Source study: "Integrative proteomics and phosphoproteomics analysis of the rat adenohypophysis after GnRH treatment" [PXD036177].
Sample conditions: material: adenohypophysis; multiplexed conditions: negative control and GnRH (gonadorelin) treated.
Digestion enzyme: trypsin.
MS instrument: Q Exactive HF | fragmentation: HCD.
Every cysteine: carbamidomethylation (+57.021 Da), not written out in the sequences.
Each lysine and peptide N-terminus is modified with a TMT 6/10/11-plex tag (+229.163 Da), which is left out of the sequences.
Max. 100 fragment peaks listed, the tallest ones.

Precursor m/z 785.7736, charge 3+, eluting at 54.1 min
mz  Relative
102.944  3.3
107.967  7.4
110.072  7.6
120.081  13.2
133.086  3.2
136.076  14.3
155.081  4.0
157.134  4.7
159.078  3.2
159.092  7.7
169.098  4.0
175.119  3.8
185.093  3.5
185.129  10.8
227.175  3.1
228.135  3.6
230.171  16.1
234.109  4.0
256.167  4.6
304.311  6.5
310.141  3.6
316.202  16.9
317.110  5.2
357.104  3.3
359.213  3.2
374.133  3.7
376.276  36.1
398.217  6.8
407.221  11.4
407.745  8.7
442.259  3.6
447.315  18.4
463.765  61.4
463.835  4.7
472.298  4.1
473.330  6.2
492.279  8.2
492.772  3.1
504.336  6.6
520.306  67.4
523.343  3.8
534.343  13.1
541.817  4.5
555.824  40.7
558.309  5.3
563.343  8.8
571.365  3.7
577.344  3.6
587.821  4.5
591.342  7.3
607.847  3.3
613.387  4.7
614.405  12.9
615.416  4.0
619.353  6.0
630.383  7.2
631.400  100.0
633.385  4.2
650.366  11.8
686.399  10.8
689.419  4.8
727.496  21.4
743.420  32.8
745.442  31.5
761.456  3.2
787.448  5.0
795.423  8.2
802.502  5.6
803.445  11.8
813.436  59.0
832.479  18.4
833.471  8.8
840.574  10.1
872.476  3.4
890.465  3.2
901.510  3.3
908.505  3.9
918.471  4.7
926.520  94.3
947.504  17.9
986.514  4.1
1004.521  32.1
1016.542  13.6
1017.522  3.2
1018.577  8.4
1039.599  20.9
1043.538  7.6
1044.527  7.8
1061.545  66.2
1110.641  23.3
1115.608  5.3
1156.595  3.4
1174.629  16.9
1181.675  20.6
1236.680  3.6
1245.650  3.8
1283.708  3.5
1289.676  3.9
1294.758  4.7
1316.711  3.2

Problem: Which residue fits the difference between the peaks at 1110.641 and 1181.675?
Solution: The observed gap, 71.034, agrees with the residue mass of alanine (A), 71.037.

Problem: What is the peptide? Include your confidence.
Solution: YVASYLLAALGGN(deam)SNPSAK
Certainty: 98%

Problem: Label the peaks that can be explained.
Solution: 376.276 -> y1; 447.315 -> y2; 534.343 -> y3; 631.400 -> y4; 316.202 -> y4(2+); 745.442 -> y5; 832.479 -> y6; 947.504 -> y7; 1004.521 -> y8; 1061.545 -> y9; 1174.629 -> y10; 587.821 -> y10(2+); 1245.650 -> y11; 1316.711 -> y12; 563.343 -> b3; 650.366 -> b4; 813.436 -> b5; 926.520 -> b6; 1039.599 -> b7; 1110.641 -> b8; 1181.675 -> b9; 1294.758 -> b10; 613.387 -> y4-H2O; 986.514 -> y8-H2O; 1043.538 -> y9-H2O; 1044.527 -> y9-NH3; 1156.595 -> y10-H2O; 795.423 -> b5-H2O; 908.505 -> b6-H2O; 157.134 -> internal-LA-CO; 159.078 -> internal-AS; 185.093 -> internal-PS; 185.129 -> internal-LA; 227.175 -> internal-LL; 228.135 -> internal-LGG; 256.167 -> internal-LAA; 317.110 -> internal-N(deam)SN; 374.133 -> internal-GN(deam)SN; 136.076 -> Y immonium; 230.171 -> intact tag

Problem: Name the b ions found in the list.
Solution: b3, b4, b5, b6, b7, b8, b9 and b10.

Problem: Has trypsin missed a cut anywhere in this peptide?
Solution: No.

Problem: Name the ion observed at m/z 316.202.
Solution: The ion observed at m/z 316.202 is y4(2+). It represents the last 4 residues (PSAK), charge 2+.